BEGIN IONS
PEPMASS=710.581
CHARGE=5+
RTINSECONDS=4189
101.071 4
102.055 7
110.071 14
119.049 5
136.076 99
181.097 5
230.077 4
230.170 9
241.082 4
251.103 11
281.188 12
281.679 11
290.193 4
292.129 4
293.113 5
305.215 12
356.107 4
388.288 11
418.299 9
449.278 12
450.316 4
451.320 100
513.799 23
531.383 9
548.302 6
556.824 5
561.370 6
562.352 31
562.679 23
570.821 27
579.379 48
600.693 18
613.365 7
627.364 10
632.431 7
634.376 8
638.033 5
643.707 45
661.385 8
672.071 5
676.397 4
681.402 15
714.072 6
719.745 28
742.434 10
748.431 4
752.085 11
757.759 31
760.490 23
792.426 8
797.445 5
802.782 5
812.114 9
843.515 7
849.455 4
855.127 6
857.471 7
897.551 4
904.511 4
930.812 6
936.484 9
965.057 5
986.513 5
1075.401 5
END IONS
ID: [TMTpro]-LLTQHENIK[TMTpro]NEIDNYEEDYQK[TMTpro] [99%]
PTMs: a TMTpro tag on the N-terminus, a TMTpro tag on K9 and a TMTpro tag on K21 | Formula: C138[13C]21H249N33[15N]6O51 | Calculated monoisotopic mass: 3547.8616 Da | Share of listed intensity explained: 80% | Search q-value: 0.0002 | Protein's organism: Mus musculus | Measured neutral mass: 3547.869 Da | Order not fixed by the main ion series: none
What each peak is:
imm Q	101.071
imm E	102.055
imm H	110.071
imm Y	136.076
internal-DN	230.077
y_2-NH3^2	281.679
y_2^2	290.193
internal-YQ	292.129
internal-YE	293.113
cleaved tag	305.215
b_1	418.299
b_5^2	449.278
y_1	451.320
b_6^2	513.799
b_2	531.383
y_2-H2O	561.370
y_2-NH3	562.352
b_9^3	562.679
b_7^2	570.821
y_2	579.379
b_10^3	600.693
b_8^2	627.364
b_3	632.431
b_11^3	643.707
internal-K[TMTpro]NE	676.397
b_12^3	681.402
b_13^3	719.745
b_14^3	757.759
b_4	760.490
b_15^3	812.114
b_9^2	843.515
b_16^3	855.127
y_4	857.471
b_5	897.551
b_18^3	936.484
b_11^2	965.057
y_5	986.513

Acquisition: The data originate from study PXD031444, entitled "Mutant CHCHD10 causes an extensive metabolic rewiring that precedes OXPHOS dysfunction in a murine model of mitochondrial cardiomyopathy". Sample organism: Mus musculus. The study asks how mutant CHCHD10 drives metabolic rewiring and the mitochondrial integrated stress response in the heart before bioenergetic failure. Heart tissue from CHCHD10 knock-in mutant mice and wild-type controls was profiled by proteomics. Digestion was done with trypsin. Instrument used: Orbitrap Fusion Lumos. Fragmentation used: HCD.